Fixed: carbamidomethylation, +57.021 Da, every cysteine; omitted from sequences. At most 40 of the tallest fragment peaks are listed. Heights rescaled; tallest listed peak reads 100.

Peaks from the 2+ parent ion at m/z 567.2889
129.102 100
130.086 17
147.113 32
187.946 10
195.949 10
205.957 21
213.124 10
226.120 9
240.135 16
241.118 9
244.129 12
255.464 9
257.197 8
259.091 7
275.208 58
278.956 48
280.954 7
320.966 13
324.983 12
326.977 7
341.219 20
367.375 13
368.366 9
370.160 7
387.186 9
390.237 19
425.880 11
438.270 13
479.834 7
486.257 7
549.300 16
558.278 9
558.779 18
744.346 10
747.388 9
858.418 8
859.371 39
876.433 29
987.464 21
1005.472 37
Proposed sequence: KEEK[Methyl]EAEEK
How sure: 90%
Precursor error: +1.8 ppm
Share of listed intensity explained: 44%
Backbone bonds with an ion: 5 of 8
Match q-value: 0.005
Source protein: Complexin-2 (CPLX2, Q6PUV4)
Protein positions: 75-83
Organism: Homo sapiens
Precursor neutral mass: 1132.563 Da
Labelled peaks:
129.102 100 y1-H2O
130.086 17 y1-NH3
147.113 32 y1
187.946 10 unassigned
195.949 10 unassigned
205.957 21 unassigned
213.124 10 unassigned
226.120 9 unassigned
240.135 16 b2-H2O
241.118 9 b2-NH3
244.129 12 unassigned
255.464 9 unassigned
257.197 8 unassigned
259.091 7 unassigned
275.208 58 unassigned
278.956 48 unassigned
280.954 7 unassigned
320.966 13 unassigned
324.983 12 unassigned
326.977 7 unassigned
341.219 20 unassigned
367.375 13 unassigned
368.366 9 unassigned
370.160 7 b3-NH3
387.186 9 b3
390.237 19 unassigned
425.880 11 unassigned
438.270 13 unassigned
479.834 7 unassigned
486.257 7 unassigned
549.300 16 unassigned
558.278 9 precursor-H2O++
558.779 18 precursor-NH3++
744.346 10 unassigned
747.388 9 y6
858.418 8 b7
859.371 39 unassigned
876.433 29 y7
987.464 21 b8
1005.472 37 y8

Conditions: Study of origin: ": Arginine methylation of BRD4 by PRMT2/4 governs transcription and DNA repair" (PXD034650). The origin of the sample is Homo sapiens. Conditions of this sample: strain: HEK293T; material: Myc-BRD4 immunoprecipitate gel band; genotype: overexpression of Myc-BRD4. The digest was prepared with trypsin. Instrument: Orbitrap Fusion Lumos, HCD.